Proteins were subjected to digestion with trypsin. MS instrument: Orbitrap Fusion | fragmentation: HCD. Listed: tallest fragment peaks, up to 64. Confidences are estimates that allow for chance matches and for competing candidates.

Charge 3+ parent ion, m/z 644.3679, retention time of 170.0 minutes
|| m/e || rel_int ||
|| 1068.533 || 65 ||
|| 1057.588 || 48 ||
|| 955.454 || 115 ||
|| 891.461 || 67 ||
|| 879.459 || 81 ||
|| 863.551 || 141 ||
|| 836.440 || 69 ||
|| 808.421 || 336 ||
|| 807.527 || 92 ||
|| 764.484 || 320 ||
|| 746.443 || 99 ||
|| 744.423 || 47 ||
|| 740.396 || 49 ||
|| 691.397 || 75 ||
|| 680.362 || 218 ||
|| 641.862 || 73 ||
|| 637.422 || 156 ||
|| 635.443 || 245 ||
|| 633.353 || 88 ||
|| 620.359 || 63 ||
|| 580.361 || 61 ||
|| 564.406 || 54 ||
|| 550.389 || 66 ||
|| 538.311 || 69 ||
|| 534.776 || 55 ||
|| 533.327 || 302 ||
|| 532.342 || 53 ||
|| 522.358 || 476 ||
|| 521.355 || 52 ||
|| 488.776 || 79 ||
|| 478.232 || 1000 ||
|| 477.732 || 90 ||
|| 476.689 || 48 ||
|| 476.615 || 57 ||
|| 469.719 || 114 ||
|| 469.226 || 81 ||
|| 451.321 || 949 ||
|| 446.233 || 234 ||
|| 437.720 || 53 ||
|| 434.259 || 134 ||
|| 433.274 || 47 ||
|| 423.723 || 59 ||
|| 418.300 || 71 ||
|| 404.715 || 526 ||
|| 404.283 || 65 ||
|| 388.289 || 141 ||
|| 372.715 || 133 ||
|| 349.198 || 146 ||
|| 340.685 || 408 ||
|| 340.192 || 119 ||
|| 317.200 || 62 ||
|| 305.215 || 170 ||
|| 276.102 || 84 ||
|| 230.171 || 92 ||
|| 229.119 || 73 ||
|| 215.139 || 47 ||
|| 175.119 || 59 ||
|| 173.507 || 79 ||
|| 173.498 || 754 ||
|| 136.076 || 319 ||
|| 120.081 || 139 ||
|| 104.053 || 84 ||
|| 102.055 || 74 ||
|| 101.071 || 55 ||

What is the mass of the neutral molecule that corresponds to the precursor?
1930.082 Da, obtained as 3 × (m/z − 1.00728).

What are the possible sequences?
[TMTpro]-EVM[Oxidation]QM[Oxidation]LVELAK[TMTpro] (0.99)

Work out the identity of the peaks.
y1	451.321
y2	522.358
y3	635.443
y4	764.484
y5	863.551
b1	434.259
b2	533.327
b3	680.362
b4	808.421
b5	955.454
b6	1068.533
b4-CH4SO	744.423
b5-CH4SO	891.461
immonium Q	101.071
immonium E	102.055
immonium M	104.053
intact tag	305.215